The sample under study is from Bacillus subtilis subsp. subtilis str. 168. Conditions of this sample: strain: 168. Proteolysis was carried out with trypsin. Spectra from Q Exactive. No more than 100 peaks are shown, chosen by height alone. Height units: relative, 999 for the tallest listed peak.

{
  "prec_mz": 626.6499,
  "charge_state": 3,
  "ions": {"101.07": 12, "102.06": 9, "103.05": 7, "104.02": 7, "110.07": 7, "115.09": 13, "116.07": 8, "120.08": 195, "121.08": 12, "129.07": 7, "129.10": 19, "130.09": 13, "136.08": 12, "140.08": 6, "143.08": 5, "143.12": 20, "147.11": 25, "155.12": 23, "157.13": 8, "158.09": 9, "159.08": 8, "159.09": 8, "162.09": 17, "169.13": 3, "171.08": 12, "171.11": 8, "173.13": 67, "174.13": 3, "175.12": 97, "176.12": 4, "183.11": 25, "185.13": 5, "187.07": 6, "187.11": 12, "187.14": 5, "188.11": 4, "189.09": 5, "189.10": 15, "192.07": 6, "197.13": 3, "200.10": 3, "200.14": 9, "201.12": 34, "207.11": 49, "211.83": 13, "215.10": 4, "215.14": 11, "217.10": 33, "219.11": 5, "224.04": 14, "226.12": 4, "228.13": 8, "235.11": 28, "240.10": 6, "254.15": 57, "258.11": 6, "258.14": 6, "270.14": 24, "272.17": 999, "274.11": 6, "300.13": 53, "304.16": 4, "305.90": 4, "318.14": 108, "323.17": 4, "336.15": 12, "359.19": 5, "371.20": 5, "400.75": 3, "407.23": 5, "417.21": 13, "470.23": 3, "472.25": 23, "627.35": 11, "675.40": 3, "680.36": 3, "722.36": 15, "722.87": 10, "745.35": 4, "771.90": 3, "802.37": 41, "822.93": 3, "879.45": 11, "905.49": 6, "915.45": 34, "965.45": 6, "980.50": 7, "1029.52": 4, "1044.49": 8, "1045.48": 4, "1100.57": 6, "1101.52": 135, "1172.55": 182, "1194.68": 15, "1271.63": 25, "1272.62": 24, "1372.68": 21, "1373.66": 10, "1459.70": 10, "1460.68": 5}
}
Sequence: FSTVAGELGSADTVRDPR (0.90)
Modifications: none
Monoisotopic mass: 1876.9279 Da
Precursor error: -0.0 ppm
Intensity explained: 65%
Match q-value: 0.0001
Protein match: Vegetative catalase (katA, P26901)
Location: 92-109
Organism: Bacillus subtilis
Precursor neutral mass: 1876.928 Da
Fragment matches:
101.07: int AG-CO
102.06: imm E
120.08: imm F
121.08: imm F isotope
129.07: int AG
143.12: int VA-CO
158.09: y1-NH3
159.08: int SA
171.08: int ST-H2O
171.11: int VA
173.13: int TV-CO
174.13: int TV-CO isotope
175.12: y1
176.12: y1 isotope
183.11: int TV-H2O
187.07: int GE
189.09: int ST
201.12: int TV
207.11: a2
217.10: b2-H2O
228.13: int VAG
235.11: b2
240.10: int AGE-H2O
258.11: int AGE
258.14: int LGS
272.17: y2
318.14: b3-H2O
336.15: b3
359.19: int STVA
371.20: int VRD
417.21: b4-H2O
472.25: int DTVR
722.36: y14(2+)
1372.68: y13